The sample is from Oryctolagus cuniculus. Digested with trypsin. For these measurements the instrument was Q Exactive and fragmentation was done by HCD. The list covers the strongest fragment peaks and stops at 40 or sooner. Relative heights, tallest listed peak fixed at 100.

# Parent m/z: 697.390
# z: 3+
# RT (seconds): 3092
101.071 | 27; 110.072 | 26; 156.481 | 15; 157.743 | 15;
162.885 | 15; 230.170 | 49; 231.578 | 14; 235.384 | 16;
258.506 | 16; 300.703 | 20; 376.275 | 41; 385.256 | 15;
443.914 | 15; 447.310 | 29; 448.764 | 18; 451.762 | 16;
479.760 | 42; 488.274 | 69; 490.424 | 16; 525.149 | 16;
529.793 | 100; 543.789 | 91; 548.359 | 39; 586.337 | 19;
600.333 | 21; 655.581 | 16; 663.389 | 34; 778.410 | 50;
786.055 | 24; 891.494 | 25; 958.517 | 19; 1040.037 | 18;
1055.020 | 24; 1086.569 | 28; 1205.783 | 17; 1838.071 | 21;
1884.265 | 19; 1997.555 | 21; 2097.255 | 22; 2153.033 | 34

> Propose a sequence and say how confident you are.
(tmt)-RLEESNQILDDTAK(tmt)
P(correct): 0.99
Other candidates: nothing close

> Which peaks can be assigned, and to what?
101.071 imm(Q) | 230.170 tag ion | 376.275 y1 | 447.310 y2 | 479.760 b6++ | 543.789 b7++ | 548.359 y3 | 600.333 b8++ | 663.389 y4 | 778.410 y5 | 891.494 y6 | 958.517 b6 | 1086.569 b7

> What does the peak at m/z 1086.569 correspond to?
That's b7 at m/z 1086.569, in other words the first 7 residues (RLEESNQ), charge 1+.